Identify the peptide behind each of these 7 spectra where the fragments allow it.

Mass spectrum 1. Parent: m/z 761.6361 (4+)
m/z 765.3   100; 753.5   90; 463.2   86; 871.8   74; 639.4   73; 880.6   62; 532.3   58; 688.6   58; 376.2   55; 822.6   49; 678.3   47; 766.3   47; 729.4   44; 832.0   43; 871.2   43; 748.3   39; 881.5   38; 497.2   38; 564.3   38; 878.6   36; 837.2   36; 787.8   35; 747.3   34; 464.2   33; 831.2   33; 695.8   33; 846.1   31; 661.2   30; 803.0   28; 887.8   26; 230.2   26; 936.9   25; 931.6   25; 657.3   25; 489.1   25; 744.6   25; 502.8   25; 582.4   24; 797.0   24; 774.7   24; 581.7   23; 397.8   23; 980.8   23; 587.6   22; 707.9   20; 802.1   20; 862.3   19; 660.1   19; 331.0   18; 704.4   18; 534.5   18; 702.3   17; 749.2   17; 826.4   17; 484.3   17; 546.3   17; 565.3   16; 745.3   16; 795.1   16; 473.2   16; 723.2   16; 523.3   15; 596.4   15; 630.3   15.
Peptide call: [TMT6plex]-GLQEHSIS[Phospho]VDLDSSLSSTLSNTSK[TMT6plex] (70%); [TMT6plex]-GLQEHS[Phospho]ISVDLDSSLSSTLSNTSK[TMT6plex] (30%)
Measured neutral mass: 3042.515 Da
Annotated peaks, assuming the first:
m/z 765.3   100 (y(5)); 753.5   90 (b(12)-H3PO4++); 463.2   86 (y(2)); 871.8   74 (none); 639.4   73 (b(10)-H3PO4++); 880.6   62 (none); 532.3   58 (b(8)-H3PO4++); 688.6   58 (none); 376.2   55 (y(1)); 822.6   49 (none); 678.3   47 (y(4)); 766.3   47 (y(5) isotope); 729.4   44 (none); 832.0   43 (none); 871.2   43 (none); 748.3   39 (none); 881.5   38 (none); 497.2   38 (none); 564.3   38 (y(3)); 878.6   36 (y(6)); 837.2   36 (none); 787.8   35 (none); 747.3   34 (none); 464.2   33 (y(2) isotope); 831.2   33 (none); 695.8   33 (b(11)-H3PO4++); 846.1   31 (b(13)++); 661.2   30 (none); 803.0   28 (none); 887.8   26 (none); 230.2   26 (none); 936.9   25 (b(15)-H2O++); 931.6   25 (none); 657.3   25 (b(4)); 489.1   25 (none); 744.6   25 (none); 502.8   25 (none); 582.4   24 (none); 797.0   24 (b(13)-H3PO4++); 774.7   24 (none); 581.7   23 (b(9)-H3PO4++ or b(8)++); 397.8   23 (b(5)++); 980.8   23 (none); 587.6   22 (none); 707.9   20 (none); 802.1   20 (none); 862.3   19 (none); 660.1   19 (none); 331.0   18 (none); 704.4   18 (none); 534.5   18 (none); 702.3   17 (none); 749.2   17 (none); 826.4   17 (none); 484.3   17 (none); 546.3   17 (y(3)-H2O); 565.3   16 (y(3) isotope); 745.3   16 (none); 795.1   16 (none); 473.2   16 (none); 723.2   16 (none); 523.3   15 (none); 596.4   15 (none); 630.3   15 (none).

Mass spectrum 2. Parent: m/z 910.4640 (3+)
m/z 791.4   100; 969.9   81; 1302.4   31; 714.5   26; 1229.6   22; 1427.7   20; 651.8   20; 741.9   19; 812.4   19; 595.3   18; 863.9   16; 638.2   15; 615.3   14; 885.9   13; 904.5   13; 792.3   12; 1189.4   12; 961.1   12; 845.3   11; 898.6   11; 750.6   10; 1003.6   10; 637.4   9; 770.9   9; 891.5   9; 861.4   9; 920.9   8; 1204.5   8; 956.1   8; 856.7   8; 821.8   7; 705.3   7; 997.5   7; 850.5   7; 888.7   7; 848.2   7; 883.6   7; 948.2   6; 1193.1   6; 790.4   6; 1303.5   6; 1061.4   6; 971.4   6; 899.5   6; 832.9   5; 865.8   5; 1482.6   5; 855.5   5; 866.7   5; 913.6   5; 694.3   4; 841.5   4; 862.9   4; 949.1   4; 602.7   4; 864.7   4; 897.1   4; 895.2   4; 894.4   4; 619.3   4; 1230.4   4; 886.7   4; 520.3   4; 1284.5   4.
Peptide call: [TMT6plex]-DSHS[Phospho]PDLQLPTPEVIPSSGSK[TMT6plex] (80%); [TMT6plex]-DS[Phospho]HSPDLQLPTPEVIPSSGSK[TMT6plex] (15%)
Measured neutral mass: 2728.370 Da
Annotated peaks, assuming the first:
m/z 791.4   100 (y(6)); 969.9   81 (b(15)++); 1302.4   31 (b(9)); 714.5   26 (y(12)++); 1229.6   22 (y(10)); 1427.7   20 (y(12)); 651.8   20 (b(9)++ or b(10)-H3PO4++); 741.9   19 (b(11)-H2O++); 812.4   19 (none); 595.3   18 (b(8)++); 863.9   16 (b(13)++); 638.2   15 (b(4)-H3PO4); 615.3   14 (y(10)++); 885.9   13 (none); 904.5   13 (none); 792.3   12 (y(6) isotope); 1189.4   12 (b(8)); 961.1   12 (b(15)-H2O++); 845.3   11 (none); 898.6   11 (none); 750.6   10 (b(12)-H3PO4++ or b(11)++); 1003.6   10 (y(8)); 637.4   9 (none); 770.9   9 (y(13)++); 891.5   9 (y(15)++); 861.4   9 (none); 920.9   8 (b(15)-H3PO4++); 1204.5   8 (b(9)-H3PO4); 956.1   8 (none); 856.7   8 (none); 821.8   7 (none); 705.3   7 (none); 997.5   7 (y(17)++); 850.5   7 (none); 888.7   7 (none); 848.2   7 (none); 883.6   7 (none); 948.2   6 (b(6)); 1193.1   6 (y(20)++); 790.4   6 (none); 1303.5   6 (b(9) isotope); 1061.4   6 (b(7)); 971.4   6 (none); 899.5   6 (none); 832.9   5 (none); 865.8   5 (none); 1482.6   5 (b(11)-H2O); 855.5   5 (none); 866.7   5 (none); 913.6   5 (b(14)++); 694.3   4 (y(5)); 841.5   4 (none); 862.9   4 (none); 949.1   4 (none); 602.7   4 (b(9)-H3PO4++); 864.7   4 (none); 897.1   4 (none); 895.2   4 (none); 894.4   4 (none); 619.3   4 (none); 1230.4   4 (y(10) isotope); 886.7   4 (none); 520.3   4 (y(3)); 1284.5   4 (b(9)-H2O).

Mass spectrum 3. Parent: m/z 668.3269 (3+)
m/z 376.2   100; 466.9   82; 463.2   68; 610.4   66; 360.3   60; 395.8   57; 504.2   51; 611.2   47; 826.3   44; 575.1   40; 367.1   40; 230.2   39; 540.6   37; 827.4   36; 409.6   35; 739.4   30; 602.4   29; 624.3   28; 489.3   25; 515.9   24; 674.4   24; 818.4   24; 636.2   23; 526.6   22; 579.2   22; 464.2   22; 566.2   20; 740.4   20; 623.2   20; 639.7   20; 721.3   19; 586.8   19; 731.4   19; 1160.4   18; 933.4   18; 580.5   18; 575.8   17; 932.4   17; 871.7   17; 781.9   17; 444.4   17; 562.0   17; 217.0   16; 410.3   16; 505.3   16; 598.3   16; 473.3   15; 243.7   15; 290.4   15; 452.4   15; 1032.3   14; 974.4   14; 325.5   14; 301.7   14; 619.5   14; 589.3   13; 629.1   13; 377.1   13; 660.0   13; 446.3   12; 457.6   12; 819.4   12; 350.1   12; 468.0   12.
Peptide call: [TMT6plex]-HPDAS[Phospho]VNFSEFSK[TMT6plex] (99%)
Modified residues: a TMT 6/10/11-plex tag on the N-terminus, phosphorylation on S5 and a TMT 6/10/11-plex tag on K13
Matched intensity: 42%
Backbone bonds with an ion: 8 of 12
Measured neutral mass: 2001.959 Da
Order taken from the database: P2-D3, A4-N7
Annotated peaks:
m/z 376.2   100 (y(1)); 466.9   82 (b(7)-H3PO4++); 463.2   68 (y(2)); 610.4   66 (y(3)); 360.3   60 (b(5)-H3PO4++); 395.8   57 (none); 504.2   51 (none); 611.2   47 (none); 826.3   44 (y(5)); 575.1   40 (none); 367.1   40 (b(1)); 230.2   39 (none); 540.6   37 (b(8)-H3PO4++); 827.4   36 (none); 409.6   35 (b(6)-H3PO4++ or b(5)++); 739.4   30 (y(4)); 602.4   29 (none); 624.3   28 (none); 489.3   25 (none); 515.9   24 (b(7)++); 674.4   24 (none); 818.4   24 (b(6)-H3PO4); 636.2   23 (none); 526.6   22 (none); 579.2   22 (b(3)); 464.2   22 (none); 566.2   20 (none); 740.4   20 (none); 623.2   20 (none); 639.7   20 (none); 721.3   19 (y(11)-H3PO4++ or y(4)-H2O); 586.8   19 (none); 731.4   19 (none); 1160.4   18 (none); 933.4   18 (none); 580.5   18 (none); 575.8   17 (none); 932.4   17 (b(7)-H3PO4); 871.7   17 (none); 781.9   17 (none); 444.4   17 (none); 562.0   17 (none); 217.0   16 (none); 410.3   16 (none); 505.3   16 (none); 598.3   16 (none); 473.3   15 (none); 243.7   15 (none); 290.4   15 (none); 452.4   15 (none); 1032.3   14 (none); 974.4   14 (none); 325.5   14 (none); 301.7   14 (none); 619.5   14 (none); 589.3   13 (b(8)++); 629.1   13 (none); 377.1   13 (y(1) isotope); 660.0   13 (none); 446.3   12 (none); 457.6   12 (none); 819.4   12 (b(6)-H3PO4 isotope); 350.1   12 (none); 468.0   12 (none).

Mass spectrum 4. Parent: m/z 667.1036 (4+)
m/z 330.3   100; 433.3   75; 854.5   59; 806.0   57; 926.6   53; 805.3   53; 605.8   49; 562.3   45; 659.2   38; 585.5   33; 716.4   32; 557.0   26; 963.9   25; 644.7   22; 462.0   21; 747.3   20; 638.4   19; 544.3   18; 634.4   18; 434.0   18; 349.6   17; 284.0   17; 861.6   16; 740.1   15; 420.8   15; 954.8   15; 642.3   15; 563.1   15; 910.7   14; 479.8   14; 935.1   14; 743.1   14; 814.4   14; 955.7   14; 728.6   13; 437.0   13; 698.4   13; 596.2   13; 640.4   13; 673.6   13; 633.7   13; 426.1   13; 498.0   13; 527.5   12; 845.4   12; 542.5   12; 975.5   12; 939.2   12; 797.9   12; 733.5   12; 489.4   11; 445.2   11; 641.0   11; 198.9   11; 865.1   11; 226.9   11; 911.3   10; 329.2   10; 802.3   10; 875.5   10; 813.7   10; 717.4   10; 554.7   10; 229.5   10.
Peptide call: [TMT6plex]-VES[Phospho]DLK[TMT6plex]GPEVDIEGPEGK[TMT6plex] (99%)
Modified residues: a TMT 6/10/11-plex tag on the N-terminus, phosphorylation on S3, a TMT 6/10/11-plex tag on K6 and a TMT 6/10/11-plex tag on K18
Matched intensity: 51%
Backbone bonds with an ion: 9 of 17
Measured neutral mass: 2664.385 Da
Order taken from the database: E2-K6, G7-E9, V10-D11, G17-K18
Annotated peaks:
m/z 330.3   100 (y(4)++); 433.3   75 (y(2)); 854.5   59 (b(11)++); 806.0   57 (none); 926.6   53 (b(13)-H3PO4++); 805.3   53 (b(11)-H3PO4++); 605.8   49 (b(6)++); 562.3   45 (y(3)); 659.2   38 (y(4)); 585.5   33 (b(7)-H3PO4++); 716.4   32 (y(5)); 557.0   26 (b(6)-H3PO4++); 963.9   25 (none); 644.7   22 (none); 462.0   21 (none); 747.3   20 (b(9)++); 638.4   19 (none); 544.3   18 (none); 634.4   18 (b(7)++ or b(8)-H3PO4++); 434.0   18 (none); 349.6   17 (none); 284.0   17 (none); 861.6   16 (none); 740.1   15 (none); 420.8   15 (none); 954.8   15 (none); 642.3   15 (none); 563.1   15 (y(3) isotope); 910.7   14 (none); 479.8   14 (none); 935.1   14 (none); 743.1   14 (none); 814.4   14 (none); 955.7   14 (none); 728.6   13 (y(12)++); 437.0   13 (none); 698.4   13 (b(9)-H3PO4++ or y(5)-H2O); 596.2   13 (none); 640.4   13 (none); 673.6   13 (none); 633.7   13 (none); 426.1   13 (none); 498.0   13 (none); 527.5   12 (none); 845.4   12 (y(6)); 542.5   12 (none); 975.5   12 (b(13)++); 939.2   12 (none); 797.9   12 (none); 733.5   12 (none); 489.4   11 (none); 445.2   11 (none); 641.0   11 (none); 198.9   11 (none); 865.1   11 (none); 226.9   11 (none); 911.3   10 (none); 329.2   10 (b(1)); 802.3   10 (none); 875.5   10 (none); 813.7   10 (none); 717.4   10 (y(5) isotope); 554.7   10 (none); 229.5   10 (none).

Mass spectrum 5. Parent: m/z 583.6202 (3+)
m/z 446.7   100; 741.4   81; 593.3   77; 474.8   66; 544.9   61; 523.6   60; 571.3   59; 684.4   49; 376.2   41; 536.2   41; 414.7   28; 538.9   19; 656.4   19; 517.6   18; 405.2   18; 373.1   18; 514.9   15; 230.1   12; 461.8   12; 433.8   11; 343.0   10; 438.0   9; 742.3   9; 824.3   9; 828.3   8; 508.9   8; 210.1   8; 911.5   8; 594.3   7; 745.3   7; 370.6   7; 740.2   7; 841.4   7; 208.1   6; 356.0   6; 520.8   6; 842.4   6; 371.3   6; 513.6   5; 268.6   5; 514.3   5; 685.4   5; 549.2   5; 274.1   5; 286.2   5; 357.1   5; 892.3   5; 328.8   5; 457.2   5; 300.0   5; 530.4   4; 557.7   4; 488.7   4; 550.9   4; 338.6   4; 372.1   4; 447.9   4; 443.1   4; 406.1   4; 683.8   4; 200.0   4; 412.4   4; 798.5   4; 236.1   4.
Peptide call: [TMT6plex]-LNGGLGTS[Phospho]M[Oxidation]GC[Carbamidomethyl]K[TMT6plex] (95%)
Modified residues: a TMT 6/10/11-plex tag on the N-terminus, phosphorylation on S8, oxidation on M9, carbamidomethylation on C11 and a TMT 6/10/11-plex tag on K12
Matched intensity: 42%
Backbone bonds with an ion: 9 of 11
Measured neutral mass: 1747.839 Da
Order taken from the database: L1-N2, T7-S8
Annotated peaks:
m/z 446.7   100 (none); 741.4   81 (b(6)); 593.3   77 (y(3)); 474.8   66 (none); 544.9   61 (none); 523.6   60 (none); 571.3   59 (b(4)); 684.4   49 (b(5)); 376.2   41 (y(1)); 536.2   41 (y(2)); 414.7   28 (none); 538.9   19 (none); 656.4   19 (a(5)); 517.6   18 (none); 405.2   18 (y(5)-H3PO4++); 373.1   18 (none); 514.9   15 (none); 230.1   12 (none); 461.8   12 (none); 433.8   11 (none); 343.0   10 (none); 438.0   9 (none); 742.3   9 (b(6) isotope); 824.3   9 (b(7)-H2O); 828.3   8 (none); 508.9   8 (none); 210.1   8 (none); 911.5   8 (b(8)-H3PO4); 594.3   7 (y(3) isotope); 745.3   7 (none); 370.6   7 (none); 740.2   7 (y(4)); 841.4   7 (none); 208.1   6 (none); 356.0   6 (none); 520.8   6 (none); 842.4   6 (none); 371.3   6 (none); 513.6   5 (none); 268.6   5 (y(2)++); 514.3   5 (b(3)); 685.4   5 (b(5) isotope); 549.2   5 (none); 274.1   5 (none); 286.2   5 (none); 357.1   5 (none); 892.3   5 (none); 328.8   5 (none); 457.2   5 (b(2)); 300.0   5 (none); 530.4   4 (none); 557.7   4 (none); 488.7   4 (none); 550.9   4 (none); 338.6   4 (none); 372.1   4 (none); 447.9   4 (none); 443.1   4 (none); 406.1   4 (none); 683.8   4 (none); 200.0   4 (none); 412.4   4 (none); 798.5   4 (none); 236.1   4 (none).

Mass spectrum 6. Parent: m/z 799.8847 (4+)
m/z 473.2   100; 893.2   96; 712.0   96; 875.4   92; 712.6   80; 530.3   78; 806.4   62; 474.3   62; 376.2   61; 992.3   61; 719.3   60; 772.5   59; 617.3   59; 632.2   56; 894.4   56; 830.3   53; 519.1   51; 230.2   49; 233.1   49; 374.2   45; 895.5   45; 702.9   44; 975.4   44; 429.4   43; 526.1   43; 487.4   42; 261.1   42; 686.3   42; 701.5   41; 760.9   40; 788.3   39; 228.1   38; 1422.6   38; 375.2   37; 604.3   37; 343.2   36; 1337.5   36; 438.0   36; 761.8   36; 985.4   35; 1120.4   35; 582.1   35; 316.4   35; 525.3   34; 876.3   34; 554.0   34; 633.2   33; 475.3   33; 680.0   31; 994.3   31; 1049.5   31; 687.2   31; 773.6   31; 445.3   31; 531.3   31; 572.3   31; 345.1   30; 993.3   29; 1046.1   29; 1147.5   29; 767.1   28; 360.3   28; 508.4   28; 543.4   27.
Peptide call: [TMT6plex]-C[Carbamidomethyl]ELSSSVQTDINLPYLTM[Oxidation]DS[Phospho]SGPK[TMT6plex] (65%); [TMT6plex]-C[Carbamidomethyl]ELSSSVQTDINLPYLTM[Oxidation]DSS[Phospho]GPK[TMT6plex] (20%); [TMT6plex]-C[Carbamidomethyl]ELSSSVQTDINLPYLT[Phospho]M[Oxidation]DSSGPK[TMT6plex] (15%)
Measured neutral mass: 3195.510 Da
Annotated peaks, assuming the first:
m/z 473.2   100 (y(2)); 893.2   96 (none); 712.0   96 (none); 875.4   92 (none); 712.6   80 (none); 530.3   78 (y(3)); 806.4   62 (b(5)); 474.3   62 (none); 376.2   61 (y(1)); 992.3   61 (b(7)); 719.3   60 (b(4)); 772.5   59 (none); 617.3   59 (y(4)); 632.2   56 (b(3)); 894.4   56 (none); 830.3   53 (none); 519.1   51 (b(2)); 230.2   49 (none); 233.1   49 (none); 374.2   45 (none); 895.5   45 (none); 702.9   44 (none); 975.4   44 (none); 429.4   43 (none); 526.1   43 (none); 487.4   42 (none); 261.1   42 (none); 686.3   42 (none); 701.5   41 (none); 760.9   40 (none); 788.3   39 (b(5)-H2O); 228.1   38 (none); 1422.6   38 (none); 375.2   37 (none); 604.3   37 (a(3)); 343.2   36 (none); 1337.5   36 (none); 438.0   36 (none); 761.8   36 (none); 985.4   35 (none); 1120.4   35 (b(8)); 582.1   35 (none); 316.4   35 (none); 525.3   34 (none); 876.3   34 (none); 554.0   34 (none); 633.2   33 (none); 475.3   33 (none); 680.0   31 (none); 994.3   31 (none); 1049.5   31 (y(8)-H3PO4); 687.2   31 (none); 773.6   31 (none); 445.3   31 (none); 531.3   31 (y(3) isotope); 572.3   31 (none); 345.1   30 (none); 993.3   29 (b(7) isotope); 1046.1   29 (none); 1147.5   29 (y(8)); 767.1   28 (none); 360.3   28 (b(4)++); 508.4   28 (none); 543.4   27 (none).

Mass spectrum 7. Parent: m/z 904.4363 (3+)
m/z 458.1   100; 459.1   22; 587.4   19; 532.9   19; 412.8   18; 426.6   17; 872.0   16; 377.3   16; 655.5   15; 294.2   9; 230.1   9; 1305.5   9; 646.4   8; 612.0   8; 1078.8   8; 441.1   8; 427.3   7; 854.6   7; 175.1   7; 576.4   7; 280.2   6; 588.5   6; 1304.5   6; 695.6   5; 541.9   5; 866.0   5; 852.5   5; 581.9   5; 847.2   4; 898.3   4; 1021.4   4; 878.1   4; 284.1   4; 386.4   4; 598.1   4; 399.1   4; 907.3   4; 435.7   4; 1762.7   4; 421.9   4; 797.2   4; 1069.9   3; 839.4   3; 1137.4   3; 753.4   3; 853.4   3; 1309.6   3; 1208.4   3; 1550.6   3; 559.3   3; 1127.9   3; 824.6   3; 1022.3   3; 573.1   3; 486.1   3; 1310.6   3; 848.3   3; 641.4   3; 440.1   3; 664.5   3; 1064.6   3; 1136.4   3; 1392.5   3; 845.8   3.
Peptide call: [TMT6plex]-K[TMT6plex]PS[Phospho]VPDSASPADDSFVDPGER (85%); [TMT6plex]-K[TMT6plex]PSVPDS[Phospho]ASPADDSFVDPGER (10%)
Modified residues: a TMT 6/10/11-plex tag on the N-terminus, a TMT 6/10/11-plex tag on K1 and phosphorylation on S3
Matched intensity: 70%
Backbone bonds with an ion: 8 of 20
Measured neutral mass: 2710.287 Da
Order taken from the database: P2-D6, S7-S9, P10-A11, D13-V16, P18-E20
Annotated peaks, assuming the first:
m/z 458.1   100 (y(4)); 459.1   22 (y(4) isotope); 587.4   19 (b(1)); 532.9   19 (b(6)-H3PO4++); 412.8   18 (none); 426.6   17 (b(4)-H3PO4++ or b(3)++); 872.0   16 (precursor-H3PO4+++); 377.3   16 (b(3)-H3PO4++); 655.5   15 (b(9)-H3PO4++); 294.2   9 (b(1)++); 230.1   9 (none); 1305.5   9 (none); 646.4   8 (none); 612.0   8 (b(8)-H3PO4++); 1078.8   8 (b(17)-H3PO4++); 441.1   8 (y(4)-NH3); 427.3   7 (none); 854.6   7 (b(13)-H3PO4++); 175.1   7 (y(1)); 576.4   7 (b(7)-H3PO4++); 280.2   6 (none); 588.5   6 (b(1) isotope); 1304.5   6 (y(12)); 695.6   5 (none); 541.9   5 (none); 866.0   5 (none); 852.5   5 (b(4)-H3PO4); 581.9   5 (b(6)++); 847.2   4 (none); 898.3   4 (none); 1021.4   4 (y(9)); 878.1   4 (none); 284.1   4 (none); 386.4   4 (none); 598.1   4 (none); 399.1   4 (none); 907.3   4 (none); 435.7   4 (none); 1762.7   4 (none); 421.9   4 (none); 797.2   4 (b(12)-H3PO4++); 1069.9   3 (b(16)++); 839.4   3 (none); 1137.4   3 (none); 753.4   3 (b(3)-H3PO4); 853.4   3 (b(4)-H3PO4 isotope); 1309.6   3 (b(9)-H3PO4); 1208.4   3 (none); 1550.6   3 (none); 559.3   3 (a(1)); 1127.9   3 (none); 824.6   3 (none); 1022.3   3 (y(9) isotope); 573.1   3 (y(5)); 486.1   3 (none); 1310.6   3 (b(9)-H3PO4 isotope); 848.3   3 (none); 641.4   3 (none); 440.1   3 (y(4)-H2O); 664.5   3 (none); 1064.6   3 (b(6)-H3PO4); 1136.4   3 (y(10)); 1392.5   3 (none); 845.8   3 (b(12)++).

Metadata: The sample comes from Homo sapiens. The study asks how the liver proteome and phosphoproteome change when chronic hepatitis C is treated with direct-acting antivirals. Paired liver biopsies from 8 patients, taken before and immediately after treatment, were TMT-labelled and analysed for global proteins and phosphopeptides. Lysates reduced, alkylated, methanol/chloroform precipitated, LysC/trypsin digested, TMT10plex labelled, pooled; Fe-NTA phosphopeptide enrichment; nanoLC C18 Orbitrap, SPS-MS3 (HCD) and a second HCD-MS2 ion-trap analysis. Instrument = Orbitrap Fusion. Fragment masses are of low resolution, good to about 0.5 m/z.